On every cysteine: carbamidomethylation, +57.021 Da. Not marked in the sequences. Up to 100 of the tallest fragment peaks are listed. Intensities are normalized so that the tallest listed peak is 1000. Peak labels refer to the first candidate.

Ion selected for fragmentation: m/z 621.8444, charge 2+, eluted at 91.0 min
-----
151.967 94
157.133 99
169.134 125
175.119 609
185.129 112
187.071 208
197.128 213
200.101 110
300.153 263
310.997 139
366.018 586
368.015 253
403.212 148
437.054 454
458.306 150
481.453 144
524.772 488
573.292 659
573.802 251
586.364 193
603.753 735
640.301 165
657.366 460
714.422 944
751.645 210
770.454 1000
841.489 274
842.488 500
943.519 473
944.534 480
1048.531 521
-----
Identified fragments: 175.119 y1; 458.306 y4; 586.364 y5; 714.422 y7; 842.488 y8; 943.519 y9; 187.071 b2; 300.153 b3; 640.301 b7-NH3
Putative IDs: {"DALTQGAQIAVR": "very strong"}
Mods: none
Calculated mass: 1241.6728 Da
Matched intensity: 32%
Backbone bonds with an ion: 7 of 11
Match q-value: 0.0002
Organism: Pseudomonas aeruginosa
Residues the ladder does not order: D1-A2, G6-A7, I9-V11

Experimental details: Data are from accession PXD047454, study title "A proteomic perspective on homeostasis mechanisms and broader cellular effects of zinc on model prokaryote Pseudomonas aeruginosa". Source species: Pseudomonas aeruginosa PAO1. Proteins were proteolysed with trypsin. The experiment used Q Exactive as its mass spectrometer.